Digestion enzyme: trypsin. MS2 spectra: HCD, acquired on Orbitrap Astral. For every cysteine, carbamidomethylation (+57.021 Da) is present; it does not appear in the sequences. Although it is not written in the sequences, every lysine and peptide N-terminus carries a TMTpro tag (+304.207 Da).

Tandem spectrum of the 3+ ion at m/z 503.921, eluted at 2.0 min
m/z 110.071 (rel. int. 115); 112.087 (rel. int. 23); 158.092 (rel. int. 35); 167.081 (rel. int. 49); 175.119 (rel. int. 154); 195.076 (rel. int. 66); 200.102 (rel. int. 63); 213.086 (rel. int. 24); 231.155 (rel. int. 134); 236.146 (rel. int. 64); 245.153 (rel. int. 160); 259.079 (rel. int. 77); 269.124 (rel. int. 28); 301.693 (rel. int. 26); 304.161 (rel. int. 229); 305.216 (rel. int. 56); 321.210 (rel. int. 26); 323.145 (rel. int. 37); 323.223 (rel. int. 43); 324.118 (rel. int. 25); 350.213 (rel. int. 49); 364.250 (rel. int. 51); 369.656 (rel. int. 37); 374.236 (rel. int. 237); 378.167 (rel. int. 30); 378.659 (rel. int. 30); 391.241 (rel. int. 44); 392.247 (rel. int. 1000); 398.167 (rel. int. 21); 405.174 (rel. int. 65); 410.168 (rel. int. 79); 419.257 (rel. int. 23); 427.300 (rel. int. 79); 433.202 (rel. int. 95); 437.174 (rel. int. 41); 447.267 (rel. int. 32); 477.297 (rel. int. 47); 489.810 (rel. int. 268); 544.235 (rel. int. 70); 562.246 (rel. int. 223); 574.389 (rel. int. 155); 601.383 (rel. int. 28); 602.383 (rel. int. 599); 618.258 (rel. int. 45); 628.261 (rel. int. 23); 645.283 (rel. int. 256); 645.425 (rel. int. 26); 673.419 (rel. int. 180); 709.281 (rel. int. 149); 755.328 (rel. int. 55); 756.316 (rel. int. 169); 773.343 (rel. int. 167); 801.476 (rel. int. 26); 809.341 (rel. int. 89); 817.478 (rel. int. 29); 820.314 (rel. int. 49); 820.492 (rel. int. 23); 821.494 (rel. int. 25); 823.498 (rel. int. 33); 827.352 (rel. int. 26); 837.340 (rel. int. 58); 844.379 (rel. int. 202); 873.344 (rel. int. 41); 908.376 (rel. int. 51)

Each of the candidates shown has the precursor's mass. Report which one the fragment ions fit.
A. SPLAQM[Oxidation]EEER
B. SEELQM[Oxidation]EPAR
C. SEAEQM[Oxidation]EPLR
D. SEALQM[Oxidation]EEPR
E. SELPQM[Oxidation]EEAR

Option A. Tally of matched b and y ions: 11 for A, 2 for B, 2 for C, 2 for D and 2 for E.

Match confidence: 99%
Marked peaks:
immonium R-17	112.087
y1-17	158.092
y1	175.119
int. AQ	200.102
y2	304.161
whole tag	305.216
a1	364.250
b1	392.247
y6-18^2	410.168
y3	433.202
y4-18	544.235
y4	562.246
a3	574.389
b3	602.383
y5-64	645.283
a4	645.425
b4	673.419
y5	709.281
y6-64	773.343
b5	801.476
y6-17	820.314
y6	837.340
y7-64	844.379
y7	908.376